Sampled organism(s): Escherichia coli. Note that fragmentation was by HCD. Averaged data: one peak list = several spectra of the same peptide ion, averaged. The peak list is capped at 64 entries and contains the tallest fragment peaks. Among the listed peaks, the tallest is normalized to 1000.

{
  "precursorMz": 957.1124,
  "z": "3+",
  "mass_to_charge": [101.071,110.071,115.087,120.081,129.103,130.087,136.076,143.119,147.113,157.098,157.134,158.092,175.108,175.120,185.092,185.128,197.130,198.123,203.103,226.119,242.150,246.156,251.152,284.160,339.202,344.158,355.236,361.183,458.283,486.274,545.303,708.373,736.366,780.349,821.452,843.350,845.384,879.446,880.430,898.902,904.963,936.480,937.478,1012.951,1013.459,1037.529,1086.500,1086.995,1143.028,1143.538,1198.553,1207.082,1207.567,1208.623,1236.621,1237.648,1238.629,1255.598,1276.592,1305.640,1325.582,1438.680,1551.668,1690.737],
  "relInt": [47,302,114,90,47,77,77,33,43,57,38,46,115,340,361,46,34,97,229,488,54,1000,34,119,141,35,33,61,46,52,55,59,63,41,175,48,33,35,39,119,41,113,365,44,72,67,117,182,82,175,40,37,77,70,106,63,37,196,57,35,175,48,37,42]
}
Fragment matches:
175.120 → y1
246.156 → y2
361.183 → y3
545.303 → y5
708.373 → y6
821.452 → y7
936.480 → y8
1325.582 → y12
203.103 → b2
158.092 → y1-NH3
344.158 → y3-NH3
185.092 → b2-H2O
284.160 → b3-H2O
175.108 → a2
157.134 → AL-CO internal
185.128 → AL internal
197.130 → VP internal
198.123 → PQ-CO internal
226.119 → PQ internal
242.150 → QI internal
339.202 → PQI internal
486.274 → PQIF internal
101.071 → imm Q
110.071 → imm H
120.081 → imm F
136.076 → imm Y
Proposed peptide: TTVPQIFIDAQH[Phospho]IGGC[Carbamidomethyl]DDLYALDAR
Estimated confidence: 0.90
Mods: phosphorylation on H12 and carbamidomethylation on C16; Monoisotopic mass: 2868.3154 Da; Backbone bonds with an ion: 9 of 24; Source protein: Glutaredoxin 3 (grxC, P0AC62); Organism: Escherichia coli; Order not fixed by the main ion series: V3-I13, G14-D17, A21-L22